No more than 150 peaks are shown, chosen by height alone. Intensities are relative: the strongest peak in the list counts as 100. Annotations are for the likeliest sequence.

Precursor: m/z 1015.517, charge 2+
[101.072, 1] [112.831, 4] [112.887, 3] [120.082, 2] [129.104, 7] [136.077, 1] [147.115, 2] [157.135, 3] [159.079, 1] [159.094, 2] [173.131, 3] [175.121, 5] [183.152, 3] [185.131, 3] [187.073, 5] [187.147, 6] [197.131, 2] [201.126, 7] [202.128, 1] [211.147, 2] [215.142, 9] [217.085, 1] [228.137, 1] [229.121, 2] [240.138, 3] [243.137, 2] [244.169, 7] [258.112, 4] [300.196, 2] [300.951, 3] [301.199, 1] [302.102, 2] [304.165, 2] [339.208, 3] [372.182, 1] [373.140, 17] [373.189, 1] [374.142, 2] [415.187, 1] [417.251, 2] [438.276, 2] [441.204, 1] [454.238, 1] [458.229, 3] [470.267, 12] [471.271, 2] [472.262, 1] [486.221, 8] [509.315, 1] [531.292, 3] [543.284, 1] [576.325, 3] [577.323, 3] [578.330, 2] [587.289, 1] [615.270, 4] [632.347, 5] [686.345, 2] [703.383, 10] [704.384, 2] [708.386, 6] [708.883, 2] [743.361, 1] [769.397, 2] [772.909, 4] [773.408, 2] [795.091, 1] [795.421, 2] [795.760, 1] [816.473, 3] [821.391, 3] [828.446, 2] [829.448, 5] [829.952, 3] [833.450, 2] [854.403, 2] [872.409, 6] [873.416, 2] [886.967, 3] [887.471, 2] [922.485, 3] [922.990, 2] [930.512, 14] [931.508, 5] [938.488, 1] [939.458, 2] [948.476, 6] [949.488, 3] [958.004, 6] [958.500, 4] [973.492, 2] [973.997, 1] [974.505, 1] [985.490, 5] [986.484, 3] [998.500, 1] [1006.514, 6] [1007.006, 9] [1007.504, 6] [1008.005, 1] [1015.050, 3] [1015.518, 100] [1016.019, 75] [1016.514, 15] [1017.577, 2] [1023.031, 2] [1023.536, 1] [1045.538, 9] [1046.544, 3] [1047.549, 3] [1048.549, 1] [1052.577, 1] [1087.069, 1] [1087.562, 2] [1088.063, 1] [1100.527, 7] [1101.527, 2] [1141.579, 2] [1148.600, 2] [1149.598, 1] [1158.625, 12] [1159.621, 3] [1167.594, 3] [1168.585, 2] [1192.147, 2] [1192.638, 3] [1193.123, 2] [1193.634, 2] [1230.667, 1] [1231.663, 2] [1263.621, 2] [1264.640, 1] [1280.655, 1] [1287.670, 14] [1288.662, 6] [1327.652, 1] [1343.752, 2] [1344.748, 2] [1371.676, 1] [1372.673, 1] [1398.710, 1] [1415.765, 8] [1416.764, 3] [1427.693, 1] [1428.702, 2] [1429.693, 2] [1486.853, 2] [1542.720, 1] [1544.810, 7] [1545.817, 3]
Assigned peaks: internal IA-CO at 157.135; a2 at 159.079; y1 at 175.121; internal IA at 185.131; b2 at 187.073; internal DI-CO at 201.126; internal DI-CO iso1 at 202.128; internal IE-CO at 215.142; internal NI at 228.137; internal DI at 229.121; internal IE at 243.137; b3 at 258.112; y2 at 304.165; b4 at 373.140; b4 iso1 at 374.142; y3 at 417.251; a5 at 458.229; b5 at 486.221; y4 at 531.292; b6 at 615.270; y5 at 632.347; y6 at 703.383; y6 iso1 at 704.384; y12++ at 708.386; y12++ iso1 at 708.883; b7 at 743.361; y13++ at 772.909; y13++ iso1 at 773.408; y7 at 816.473; y14++ at 829.448; y14++ iso1 at 829.952; b8-H2O at 854.403; b8 at 872.409; b8 iso1 at 873.416; y15++ at 886.967; y15++ iso1 at 887.471; y16++ at 922.485; y16++ iso1 at 922.990; y8 at 930.512; y8 iso1 at 931.508; y17++ at 958.004; y17++ iso1 at 958.500; b9 at 985.490; prec-H2O++ at 1006.514; prec-NH3++ at 1007.006; prec-NH3++ iso1 at 1007.504; prec-NH3++ iso2 at 1008.005; prec++ at 1015.518; prec++ iso1 at 1016.019; prec++ iso2 at 1016.514; y9 at 1045.538; y9 iso1 at 1046.544; y9 iso2 at 1047.549; y9 iso3 at 1048.549; b10 at 1100.527; b10 iso1 at 1101.527; y10 at 1158.625; y10 iso1 at 1159.621; y11 at 1287.670; y11 iso1 at 1288.662; b12 at 1327.652; y12 at 1415.765; y12 iso1 at 1416.764; y13 at 1544.810; y13 iso1 at 1545.817
Leading candidate: DAADIEKELDNIATNLER
Certainty: 99%
Modified residues: none
Calculated mass: 2028.9964 Da
Backbone bonds with an ion: 17 of 17
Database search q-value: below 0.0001
Stretches of unproven order: none

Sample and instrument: Five meat-spoiling bacteria (Brochothrix thermosphacta and four lactic acid bacteria of the genera Carnobacterium and Leuconostoc) were grown in a meat simulation medium under constant aeration with air, 100% N2, 30% CO2/70% O2 or 30% CO2/70% N2. The study asks how oxygen and carbon dioxide reshape each species' proteome, using label-free quantitative proteomics of exponential-phase cells from triplicate cultures. Sample details: material: bacterial cells; medium: meat simulation medium; time: exponential growth phase. Proteolysis was carried out with trypsin. Note that the data were acquired on Q Exactive HF-X with HCD fragmentation.